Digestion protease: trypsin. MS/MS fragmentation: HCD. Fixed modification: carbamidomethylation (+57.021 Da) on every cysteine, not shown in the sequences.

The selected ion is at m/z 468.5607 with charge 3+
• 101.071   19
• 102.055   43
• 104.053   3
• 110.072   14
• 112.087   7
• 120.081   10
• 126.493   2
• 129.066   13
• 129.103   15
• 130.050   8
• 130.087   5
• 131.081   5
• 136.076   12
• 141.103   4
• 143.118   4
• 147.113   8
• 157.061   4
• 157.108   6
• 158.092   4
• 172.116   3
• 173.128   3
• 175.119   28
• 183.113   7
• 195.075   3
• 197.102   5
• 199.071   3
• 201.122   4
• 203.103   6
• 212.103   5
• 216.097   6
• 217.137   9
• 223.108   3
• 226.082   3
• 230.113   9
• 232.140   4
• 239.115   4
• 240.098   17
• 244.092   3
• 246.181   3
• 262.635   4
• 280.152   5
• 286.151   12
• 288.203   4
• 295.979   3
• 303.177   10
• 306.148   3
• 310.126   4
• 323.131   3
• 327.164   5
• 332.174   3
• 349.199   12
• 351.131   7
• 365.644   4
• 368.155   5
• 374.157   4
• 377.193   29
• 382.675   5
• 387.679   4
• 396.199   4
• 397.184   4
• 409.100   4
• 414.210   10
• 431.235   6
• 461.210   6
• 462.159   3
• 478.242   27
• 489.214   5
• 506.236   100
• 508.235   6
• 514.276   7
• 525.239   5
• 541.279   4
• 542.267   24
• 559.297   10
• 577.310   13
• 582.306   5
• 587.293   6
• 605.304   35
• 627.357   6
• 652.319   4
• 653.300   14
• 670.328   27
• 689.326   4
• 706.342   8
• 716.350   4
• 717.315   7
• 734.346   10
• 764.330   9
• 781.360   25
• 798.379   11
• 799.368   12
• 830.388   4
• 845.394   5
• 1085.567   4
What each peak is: {"y1": 175.12, "y2": 303.18, "y3": 431.24, "y4": 559.30, "y4++": 280.15, "y5": 670.33, "y6": 799.37, "b3": 377.19, "b4": 506.24, "b5": 605.30, "b6": 734.35, "y1-H2O": 157.11, "y1-NH3": 158.09, "y2-NH3": 286.15, "y3-NH3": 414.21, "y4-NH3": 542.27, "y5-NH3": 653.30, "y6-H2O": 781.36, "b2-NH3": 197.10, "b4-NH3": 489.21, "b5-H2O": 587.29, "b6-NH3": 717.32, "a3": 349.20, "a4": 478.24, "a5": 577.31, "internal-Q[-17.0265]Q-CO": 212.10, "internal-Q[-17.0265]Q": 240.10, "internal-Q[-17.0265]QQ": 368.16, "Imm-Q": 101.07, "Imm-E": 102.06, "Imm-R-NH3": 112.09, "Imm-Y": 136.08}
Likeliest peptide: RGYEVEQ[-17.0265]QQQR [toss-up]; alternatively RGYEVEQQQ[-17.0265]QR [long shot]
Neutral mass: 1402.660 Da